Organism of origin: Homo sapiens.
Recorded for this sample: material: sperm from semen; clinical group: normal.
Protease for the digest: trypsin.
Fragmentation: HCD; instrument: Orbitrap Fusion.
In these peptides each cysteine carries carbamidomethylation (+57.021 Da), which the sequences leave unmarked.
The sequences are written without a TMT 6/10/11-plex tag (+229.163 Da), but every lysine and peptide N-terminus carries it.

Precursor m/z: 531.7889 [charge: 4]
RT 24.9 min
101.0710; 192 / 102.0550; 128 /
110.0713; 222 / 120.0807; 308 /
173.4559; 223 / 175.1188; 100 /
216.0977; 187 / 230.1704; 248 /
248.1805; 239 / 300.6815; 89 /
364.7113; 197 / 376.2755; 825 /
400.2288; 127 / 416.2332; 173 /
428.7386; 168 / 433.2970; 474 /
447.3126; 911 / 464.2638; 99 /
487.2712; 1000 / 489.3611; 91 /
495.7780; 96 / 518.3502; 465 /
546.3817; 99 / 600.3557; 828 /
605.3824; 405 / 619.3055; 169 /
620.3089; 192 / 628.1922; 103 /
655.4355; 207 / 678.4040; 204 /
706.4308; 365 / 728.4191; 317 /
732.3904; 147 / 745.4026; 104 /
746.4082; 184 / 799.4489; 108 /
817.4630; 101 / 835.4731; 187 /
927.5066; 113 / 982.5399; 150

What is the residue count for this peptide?
17 residues.

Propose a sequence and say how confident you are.
ADALQAGASQFETSAAK
Estimated confidence: confident, 99%

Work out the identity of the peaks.
101.07 immonium Q
102.06 immonium E
120.08 immonium F
216.10 SQ internal
230.17 tag ion
376.28 y1
416.23 b2
447.31 y2
487.27 b3
518.35 y3
600.36 b4
605.38 y4
706.43 y5
728.42 b5
799.45 b6
817.46 y6-H2O
835.47 y6
927.51 b8
982.54 y7